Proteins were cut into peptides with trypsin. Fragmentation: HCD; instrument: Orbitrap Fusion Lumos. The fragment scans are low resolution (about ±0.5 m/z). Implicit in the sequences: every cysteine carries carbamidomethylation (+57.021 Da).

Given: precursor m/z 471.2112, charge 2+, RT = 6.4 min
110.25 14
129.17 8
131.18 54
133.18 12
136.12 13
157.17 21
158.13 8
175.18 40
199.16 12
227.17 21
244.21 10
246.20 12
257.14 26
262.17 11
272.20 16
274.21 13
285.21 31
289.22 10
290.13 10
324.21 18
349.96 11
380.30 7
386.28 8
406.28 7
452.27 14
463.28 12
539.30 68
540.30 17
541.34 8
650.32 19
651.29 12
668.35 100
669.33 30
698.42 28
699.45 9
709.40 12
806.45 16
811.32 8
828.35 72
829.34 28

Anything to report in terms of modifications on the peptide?
Negative.

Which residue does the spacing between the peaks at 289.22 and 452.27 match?
The two peaks differ by 163.05; this matches tyrosine (Y), residue mass 163.06.

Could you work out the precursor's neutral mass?
The expression (m/z − 1.00728) × 2 evaluates to 940.408 Da.

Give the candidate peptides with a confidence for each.
1) LCESYNR, very strong

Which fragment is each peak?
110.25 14 n/a
129.17 8 n/a
131.18 54 n/a
133.18 12 n/a
136.12 13 imm Y
157.17 21 y1-H2O
158.13 8 n/a
175.18 40 y1
199.16 12 n/a
227.17 21 n/a
244.21 10 n/a
246.20 12 a2
257.14 26 n/a
262.17 11 n/a
272.20 16 y2-NH3
274.21 13 b2
285.21 31 n/a
289.22 10 y2
290.13 10 n/a
324.21 18 n/a
349.96 11 n/a
380.30 7 n/a
386.28 8 n/a
406.28 7 n/a
452.27 14 y3
463.28 12 n/a
539.30 68 y4
540.30 17 y4 iso1
541.34 8 n/a
650.32 19 y5-H2O
651.29 12 n/a
668.35 100 y5
669.33 30 y5 iso1
698.42 28 n/a
699.45 9 n/a
709.40 12 n/a
806.45 16 n/a
811.32 8 y6-NH3
828.35 72 y6
829.34 28 y6 iso1

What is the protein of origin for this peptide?
GDP-L-fucose synthase (fcl, P32055), residues 146 to 152.

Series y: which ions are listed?
y1, y2, y3, y4, y5 and y6.

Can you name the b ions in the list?
b2.

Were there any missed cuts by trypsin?
Zero.